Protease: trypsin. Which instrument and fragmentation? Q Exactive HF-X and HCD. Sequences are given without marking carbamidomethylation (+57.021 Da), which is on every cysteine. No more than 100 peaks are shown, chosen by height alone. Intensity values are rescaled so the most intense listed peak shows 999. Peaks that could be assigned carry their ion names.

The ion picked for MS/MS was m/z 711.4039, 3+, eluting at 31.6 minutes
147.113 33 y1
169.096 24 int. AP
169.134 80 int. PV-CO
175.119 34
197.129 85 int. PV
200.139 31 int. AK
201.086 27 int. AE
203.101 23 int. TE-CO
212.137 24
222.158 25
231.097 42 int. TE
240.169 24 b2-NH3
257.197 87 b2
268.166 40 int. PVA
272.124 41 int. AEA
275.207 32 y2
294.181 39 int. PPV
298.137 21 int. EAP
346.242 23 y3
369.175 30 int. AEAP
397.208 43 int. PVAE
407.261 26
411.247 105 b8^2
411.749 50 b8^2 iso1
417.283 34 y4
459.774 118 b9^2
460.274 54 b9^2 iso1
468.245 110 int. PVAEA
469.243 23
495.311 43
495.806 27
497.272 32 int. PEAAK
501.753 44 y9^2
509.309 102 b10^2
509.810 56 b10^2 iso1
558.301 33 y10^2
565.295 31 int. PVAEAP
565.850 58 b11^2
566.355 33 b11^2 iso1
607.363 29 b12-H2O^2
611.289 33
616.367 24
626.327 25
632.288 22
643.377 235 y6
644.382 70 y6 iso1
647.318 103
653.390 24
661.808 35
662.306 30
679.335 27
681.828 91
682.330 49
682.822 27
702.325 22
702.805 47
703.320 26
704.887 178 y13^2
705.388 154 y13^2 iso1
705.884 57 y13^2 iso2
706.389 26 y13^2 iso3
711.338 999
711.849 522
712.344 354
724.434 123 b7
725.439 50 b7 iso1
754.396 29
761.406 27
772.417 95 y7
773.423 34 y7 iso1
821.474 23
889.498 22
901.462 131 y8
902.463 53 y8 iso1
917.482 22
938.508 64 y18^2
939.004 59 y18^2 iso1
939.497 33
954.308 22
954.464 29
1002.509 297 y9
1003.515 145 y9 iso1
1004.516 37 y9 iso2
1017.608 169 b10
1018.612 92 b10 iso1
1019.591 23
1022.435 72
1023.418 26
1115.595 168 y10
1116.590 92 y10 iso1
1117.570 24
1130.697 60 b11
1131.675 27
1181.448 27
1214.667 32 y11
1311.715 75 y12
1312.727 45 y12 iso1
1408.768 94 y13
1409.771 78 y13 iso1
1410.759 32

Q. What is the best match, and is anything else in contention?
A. KKPVAEAPPVITEEPEAAKK
Confidence in the match: 0.99